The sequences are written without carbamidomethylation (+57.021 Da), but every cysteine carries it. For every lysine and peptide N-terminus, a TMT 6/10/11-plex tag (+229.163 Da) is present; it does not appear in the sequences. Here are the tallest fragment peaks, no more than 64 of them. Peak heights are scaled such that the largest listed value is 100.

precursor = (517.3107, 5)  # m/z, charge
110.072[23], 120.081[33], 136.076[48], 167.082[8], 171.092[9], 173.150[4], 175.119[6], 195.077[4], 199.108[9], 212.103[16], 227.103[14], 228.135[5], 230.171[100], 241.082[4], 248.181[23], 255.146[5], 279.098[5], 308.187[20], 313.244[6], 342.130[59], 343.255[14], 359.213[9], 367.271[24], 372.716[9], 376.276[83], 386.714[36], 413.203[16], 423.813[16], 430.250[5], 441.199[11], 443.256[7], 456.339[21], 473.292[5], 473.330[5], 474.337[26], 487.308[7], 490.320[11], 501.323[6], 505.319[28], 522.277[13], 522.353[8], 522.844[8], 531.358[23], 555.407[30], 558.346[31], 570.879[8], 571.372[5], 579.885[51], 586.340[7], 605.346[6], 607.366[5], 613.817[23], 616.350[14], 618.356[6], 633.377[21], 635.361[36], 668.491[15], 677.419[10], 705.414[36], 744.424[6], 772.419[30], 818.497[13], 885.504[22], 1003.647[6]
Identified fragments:
imm. H 110.072
imm. Y 136.076
int PE-CO 199.108
int PN 212.103
int PE 227.103
intact tag 230.171
int PED 342.130
b1 359.213
y2^2 367.271
y1 376.276
b4^2 386.714
y3^2 423.813
int PEDV 441.199
b5^2 443.256
y4^2 474.337
b2 522.277
y5-H2O^2 522.353
y5-NH3^2 522.844
y5^2 531.358
y6-H2O^2 570.879
y6-NH3^2 571.372
y6^2 579.885
a3 607.366
b8^2 613.817
b3 635.361
a4 744.424
b4 772.419
b5 885.504
Plausible peptides:
- EYLHIPEDVVPNTLKK (almost certain)
Modified residues: only the fixed ones
Theoretical neutral mass: 2581.5088 Da
Precursor error: +3.2 ppm
Explained intensity: 61%
Precursor neutral mass: 2581.517 Da
Residues whose order the peaks leave open: P6-D8

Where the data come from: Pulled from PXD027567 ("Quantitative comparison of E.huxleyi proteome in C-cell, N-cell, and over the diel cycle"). Taxon: Emiliania huxleyi. Protease used: trypsin. Spectra were recorded on Q Exactive HF using HCD fragmentation.